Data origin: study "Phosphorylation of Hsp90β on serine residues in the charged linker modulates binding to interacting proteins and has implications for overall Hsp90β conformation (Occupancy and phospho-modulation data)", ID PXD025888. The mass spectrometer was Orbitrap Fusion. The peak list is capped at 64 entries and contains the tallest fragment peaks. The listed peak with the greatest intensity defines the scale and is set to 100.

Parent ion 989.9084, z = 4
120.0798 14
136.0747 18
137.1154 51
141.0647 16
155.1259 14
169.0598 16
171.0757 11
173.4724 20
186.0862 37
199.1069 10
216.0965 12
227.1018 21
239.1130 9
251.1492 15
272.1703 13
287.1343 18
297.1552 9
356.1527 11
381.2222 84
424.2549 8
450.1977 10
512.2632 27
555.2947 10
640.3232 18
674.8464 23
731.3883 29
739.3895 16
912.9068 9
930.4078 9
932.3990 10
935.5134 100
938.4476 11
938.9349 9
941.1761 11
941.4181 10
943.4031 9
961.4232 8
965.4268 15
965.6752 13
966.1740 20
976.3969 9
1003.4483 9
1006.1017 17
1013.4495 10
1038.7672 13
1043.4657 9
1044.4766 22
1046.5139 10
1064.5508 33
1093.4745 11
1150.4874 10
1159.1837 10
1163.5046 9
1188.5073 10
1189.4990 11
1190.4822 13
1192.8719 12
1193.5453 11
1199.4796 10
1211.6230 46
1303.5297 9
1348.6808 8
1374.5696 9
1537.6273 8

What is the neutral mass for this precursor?
3955.604 Da, found by subtracting 1.00728 from the m/z and multiplying the difference by 4.

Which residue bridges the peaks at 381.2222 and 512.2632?
Gap: 131.0410 | Match: methionine (M) | Residue mass: 131.0405

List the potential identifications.
ANTSGDFEK(+8.01)DDDAYK(+8.01)T(+79.97)EDS(+79.97)DDIHFEPVVQMPEK(+8.01)
Probability: 0.95
Next best: none close

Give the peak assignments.
120.08 [immonium F] | 136.07 [immonium Y] | 137.12 [y1-H2O] | 155.13 [y1] | 169.06 [b2-NH3] | 186.09 [b2] | 199.11 [int(EP-CO)] | 216.10 [int(NT)] | 227.10 [int(EP)] | 251.15 [int(IH)] | 287.13 [b3] | 356.15 [b4-H2O] | 381.22 [y3] | 424.25 [int(PVVQ)] | 512.26 [y4] | 555.29 [int(PVVQM)] | 640.32 [y5] | 674.85 [y11++] | 731.39 [y12++] | 739.39 [y6] | 935.51 [y8] | 938.45 [y16-H3PO4++] | 938.93 [y16-H3PO4++ M+1] | 941.42 [b9-NH3] | 943.40 [b17-H3PO4++] | 965.43 [precursor-H3PO4++++] | 965.68 [precursor-H3PO4++++ M+1] | 1064.55 [y9] | 1093.47 [y18-H3PO4++] | 1188.51 [b11] | 1189.50 [b11 M+1] | 1211.62 [y10] | 1303.53 [b12] | 1348.68 [y11] | 1374.57 [b13] | 1537.63 [b14]